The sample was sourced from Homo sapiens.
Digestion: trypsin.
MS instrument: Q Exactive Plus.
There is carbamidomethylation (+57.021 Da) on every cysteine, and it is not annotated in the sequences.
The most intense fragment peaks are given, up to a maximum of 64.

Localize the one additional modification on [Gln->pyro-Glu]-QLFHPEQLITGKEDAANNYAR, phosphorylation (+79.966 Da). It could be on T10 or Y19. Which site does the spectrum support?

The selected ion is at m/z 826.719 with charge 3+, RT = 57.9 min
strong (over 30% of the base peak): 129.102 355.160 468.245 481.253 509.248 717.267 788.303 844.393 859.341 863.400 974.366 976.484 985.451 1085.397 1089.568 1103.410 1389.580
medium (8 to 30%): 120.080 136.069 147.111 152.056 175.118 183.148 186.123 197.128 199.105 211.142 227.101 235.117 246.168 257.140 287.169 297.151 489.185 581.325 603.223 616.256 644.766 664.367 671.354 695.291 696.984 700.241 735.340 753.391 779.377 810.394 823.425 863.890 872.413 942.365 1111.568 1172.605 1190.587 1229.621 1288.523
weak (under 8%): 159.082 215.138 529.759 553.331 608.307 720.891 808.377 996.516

It is on Y19, making the peptide [Gln->pyro-Glu]-QLFHPEQLITGKEDAANNY[Phospho]AR. When tested against y(6) at 788.303, y(7) at 859.341 and y(8) at 974.366, the placement at Y19 holds and the placement at T10 does not.

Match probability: 99%
What each peak is:
* 120.080 = F immonium
* 175.118 = y(1)
* 186.123 = int GK
* 197.128 = a(2)
* 199.105 = int PE-CO
* 215.138 = int IT
* 227.101 = int PE
* 235.117 = int HP
* 287.169 = int TGK
* 355.160 = b(3)-NH3
* 468.245 = int PEQL
* 481.253 = a(4)
* 489.185 = y(3)
* 509.248 = b(4)
* 581.325 = int PEQLI
* 603.223 = y(4)
* 616.256 = y(10) 2+
* 644.766 = y(11) 2+
* 695.291 = y(12) 2+
* 700.241 = y(5)-NH3
* 717.267 = y(5)
* 735.340 = b(6)
* 788.303 = y(6)
* 808.377 = y(14) 2+
* 810.394 = b(14) 2+
* 859.341 = y(7)
* 863.400 = b(7)
* 863.890 = y(15)-NH3 2+
* 872.413 = y(15) 2+
* 974.366 = y(8)
* 976.484 = b(8)
* 985.451 = y(17) 2+
* 1085.397 = y(9)-H2O
* 1089.568 = b(9)
* 1103.410 = y(9)
* 1172.605 = b(10)-H2O
* 1229.621 = b(11)-H2O
* 1288.523 = y(11)
* 1389.580 = y(12)